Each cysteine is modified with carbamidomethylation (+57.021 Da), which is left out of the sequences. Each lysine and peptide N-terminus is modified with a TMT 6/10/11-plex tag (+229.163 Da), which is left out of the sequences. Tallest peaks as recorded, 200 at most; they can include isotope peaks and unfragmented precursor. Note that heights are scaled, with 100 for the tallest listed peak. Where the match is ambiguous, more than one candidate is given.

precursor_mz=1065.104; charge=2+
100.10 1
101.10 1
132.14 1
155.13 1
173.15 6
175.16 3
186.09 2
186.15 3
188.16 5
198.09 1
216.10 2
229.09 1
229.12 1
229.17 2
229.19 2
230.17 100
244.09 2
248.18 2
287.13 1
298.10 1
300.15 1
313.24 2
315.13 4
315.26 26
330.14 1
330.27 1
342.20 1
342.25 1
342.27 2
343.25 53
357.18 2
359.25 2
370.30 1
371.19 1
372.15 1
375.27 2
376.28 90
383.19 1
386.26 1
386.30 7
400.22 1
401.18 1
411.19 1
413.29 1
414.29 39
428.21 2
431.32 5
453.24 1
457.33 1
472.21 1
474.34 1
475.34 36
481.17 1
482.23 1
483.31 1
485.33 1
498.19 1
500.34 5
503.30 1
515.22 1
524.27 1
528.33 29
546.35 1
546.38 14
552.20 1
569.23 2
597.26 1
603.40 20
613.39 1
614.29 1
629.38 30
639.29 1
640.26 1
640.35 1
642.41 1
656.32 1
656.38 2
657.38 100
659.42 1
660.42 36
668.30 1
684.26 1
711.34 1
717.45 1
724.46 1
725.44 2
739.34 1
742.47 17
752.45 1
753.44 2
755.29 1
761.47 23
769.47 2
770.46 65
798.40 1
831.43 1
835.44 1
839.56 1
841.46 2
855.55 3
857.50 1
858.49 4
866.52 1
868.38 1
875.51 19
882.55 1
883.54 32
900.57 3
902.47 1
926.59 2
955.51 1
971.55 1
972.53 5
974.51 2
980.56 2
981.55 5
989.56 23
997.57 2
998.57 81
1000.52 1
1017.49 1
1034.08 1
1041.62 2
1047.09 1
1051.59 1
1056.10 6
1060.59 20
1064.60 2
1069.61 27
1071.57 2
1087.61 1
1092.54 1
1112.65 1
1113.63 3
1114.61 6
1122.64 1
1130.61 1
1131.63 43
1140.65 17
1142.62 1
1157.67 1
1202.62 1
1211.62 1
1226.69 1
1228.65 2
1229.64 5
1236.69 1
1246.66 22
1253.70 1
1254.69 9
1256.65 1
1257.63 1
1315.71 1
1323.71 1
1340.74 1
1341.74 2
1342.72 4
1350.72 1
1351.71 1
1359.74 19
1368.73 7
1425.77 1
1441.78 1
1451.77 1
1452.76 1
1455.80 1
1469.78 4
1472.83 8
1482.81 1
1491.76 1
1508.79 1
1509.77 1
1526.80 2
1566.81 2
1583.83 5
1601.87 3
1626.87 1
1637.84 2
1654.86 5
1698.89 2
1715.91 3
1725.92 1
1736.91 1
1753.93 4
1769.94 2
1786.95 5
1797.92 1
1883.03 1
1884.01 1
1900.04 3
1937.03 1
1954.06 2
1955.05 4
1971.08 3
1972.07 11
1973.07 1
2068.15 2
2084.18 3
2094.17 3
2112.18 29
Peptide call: LANEILDAANNTGGAVK, probability 0.99
Modified residues: only the fixed ones
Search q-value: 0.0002
Protein: Small ribosomal subunit protein uS7 (rpsG, P66615)
Residues: 120-136
Marked peaks: internal-AN (186.09), internal-NT-H2O (198.09), internal-NT (216.10), internal-NN (229.09), internal-LD (229.12), cleaved tag (230.17), internal-NE (244.09), internal-TGGA (287.13), internal-LDA (300.15), internal-ANE (315.13), a1 (315.26), internal-NNT (330.14), internal-ILD (342.20), b1 (343.25), internal-NEI (357.18), y1-NH3 (359.25), internal-LDAA (371.19), internal-DAAN (372.15), y1 (376.28), a2 (386.30), internal-ANNT (401.18), b2 (414.29), internal-ANEI (428.21), y2-H2O (457.33), y2 (475.34), a3 (500.34), b3 (528.33), y3 (546.38), y4 (603.40), a4 (629.38), b4-NH3 (640.35), b4 (657.38), y5 (660.42), a5 (742.47), b5-H2O (752.45), b5-NH3 (753.44), y6 (761.47), b5 (770.46), a6 (855.55), y7-H2O (857.50), y7-NH3 (858.49), b6-NH3 (866.52), y7 (875.51), b6 (883.54), y8-H2O (971.55), y8-NH3 (972.53), b7-H2O (980.56), b7-NH3 (981.55), y8 (989.56), b7 (998.57), a8 (1041.62), b8-H2O (1051.59), p-H2O++ (1056.10), y9 (1060.59), b8 (1069.61), a9 (1112.65), y10-H2O (1113.63), y10-NH3 (1114.61), b9-H2O (1122.64), y10 (1131.63), b9 (1140.65), a10 (1226.69), y11-H2O (1228.65), y11-NH3 (1229.64), b10-H2O (1236.69), y11 (1246.66), b10 (1254.69), a11 (1340.74), y12-H2O (1341.74), y12-NH3 (1342.72), b11-H2O (1350.72), b11-NH3 (1351.71), y12 (1359.74), b11 (1368.73), a12 (1441.78), b12-H2O (1451.77), b12-NH3 (1452.76), y13-NH3 (1455.80), b12 (1469.78), y13 (1472.83), b13-H2O (1508.79), b13-NH3 (1509.77), b13 (1526.80), b14-NH3 (1566.81), b14 (1583.83), y14 (1601.87), a15 (1626.87), b15-NH3 (1637.84), b15 (1654.86), y15-NH3 (1698.89), y15 (1715.91), b16-NH3 (1736.91), b16 (1753.93), y16 (1786.95)

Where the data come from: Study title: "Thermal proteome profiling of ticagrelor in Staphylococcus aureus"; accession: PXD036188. Sample from Staphylococcus aureus. Experimental condition: tmt mix: ticagrelor doses and temperatures (2D thermal proteome profiling). Digestion: trypsin. Instrument: Q Exactive.